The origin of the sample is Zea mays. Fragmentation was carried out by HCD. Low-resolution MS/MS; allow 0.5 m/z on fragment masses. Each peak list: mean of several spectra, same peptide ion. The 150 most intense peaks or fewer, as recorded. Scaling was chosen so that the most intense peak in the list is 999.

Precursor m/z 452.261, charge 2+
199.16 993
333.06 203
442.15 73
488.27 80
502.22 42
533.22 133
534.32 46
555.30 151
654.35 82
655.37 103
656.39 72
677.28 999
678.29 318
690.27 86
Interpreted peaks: 333.06 = y(3) +DAK; 533.22 = y(5) +SL; 677.28 = y(7) +GS; 199.16 = a(2); 534.32 = y(5) 13C; 678.29 = y(7) 13C
First choice: LIGSSLDAK
How sure: high, 90%
Could also be: none
Elemental formula: C39H70N10O14
Calculated mass: 902.5073 Da